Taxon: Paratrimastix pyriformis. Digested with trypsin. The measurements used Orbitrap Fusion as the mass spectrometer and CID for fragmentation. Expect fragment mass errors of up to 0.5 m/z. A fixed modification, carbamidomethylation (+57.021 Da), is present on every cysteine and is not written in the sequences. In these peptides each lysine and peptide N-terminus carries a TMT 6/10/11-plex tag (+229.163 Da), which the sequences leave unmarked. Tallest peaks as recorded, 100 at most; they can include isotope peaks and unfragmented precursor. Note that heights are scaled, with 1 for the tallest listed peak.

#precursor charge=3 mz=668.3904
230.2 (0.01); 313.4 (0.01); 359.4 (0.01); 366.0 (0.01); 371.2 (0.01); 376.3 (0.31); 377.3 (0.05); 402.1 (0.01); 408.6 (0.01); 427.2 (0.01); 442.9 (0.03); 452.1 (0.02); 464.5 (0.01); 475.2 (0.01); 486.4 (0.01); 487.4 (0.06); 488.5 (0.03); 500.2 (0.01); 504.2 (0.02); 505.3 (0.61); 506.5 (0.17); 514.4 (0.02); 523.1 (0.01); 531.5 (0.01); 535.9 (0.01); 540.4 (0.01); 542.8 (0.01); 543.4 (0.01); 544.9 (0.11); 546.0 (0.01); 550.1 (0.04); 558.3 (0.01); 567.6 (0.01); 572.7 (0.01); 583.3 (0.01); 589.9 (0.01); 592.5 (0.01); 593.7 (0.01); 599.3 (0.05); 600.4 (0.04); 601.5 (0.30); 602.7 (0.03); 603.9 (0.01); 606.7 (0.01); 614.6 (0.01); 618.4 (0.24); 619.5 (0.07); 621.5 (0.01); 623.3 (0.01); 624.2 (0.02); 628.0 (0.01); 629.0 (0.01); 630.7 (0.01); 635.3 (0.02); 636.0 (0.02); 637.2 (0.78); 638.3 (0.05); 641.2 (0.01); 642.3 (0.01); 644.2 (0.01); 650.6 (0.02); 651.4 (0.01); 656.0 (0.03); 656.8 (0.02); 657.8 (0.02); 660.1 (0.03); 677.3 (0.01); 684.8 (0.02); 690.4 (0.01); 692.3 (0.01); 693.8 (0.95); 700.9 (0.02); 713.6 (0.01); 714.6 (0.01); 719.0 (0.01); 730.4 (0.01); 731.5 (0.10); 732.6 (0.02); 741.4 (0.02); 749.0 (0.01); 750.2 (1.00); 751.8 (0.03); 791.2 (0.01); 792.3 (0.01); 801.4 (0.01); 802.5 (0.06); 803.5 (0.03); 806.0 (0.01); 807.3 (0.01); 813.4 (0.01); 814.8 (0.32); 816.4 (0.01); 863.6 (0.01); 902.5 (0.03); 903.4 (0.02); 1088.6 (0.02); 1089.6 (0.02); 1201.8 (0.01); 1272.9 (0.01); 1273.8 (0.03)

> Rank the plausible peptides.
QEAATTAWIAILEK
ID confidence: 99%
Other possibilities: none in contention

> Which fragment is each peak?
376.3 y1; 377.3 y1+i; 442.9 b7-H2O²⁺; 505.3 y2; 506.5 y2+i; 544.9 b8²⁺; 601.5 b9²⁺; 618.4 y3; 619.5 y3+i; 637.2 b10²⁺; 693.8 b11²⁺; 731.5 y4; 732.6 y4+i; 750.2 b12²⁺; 802.5 y5; 814.8 b13²⁺; 902.5 b7; 903.4 b7+i; 1088.6 b8; 1089.6 b8+i; 1273.8 y9

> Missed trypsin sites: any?
No missed cleavages.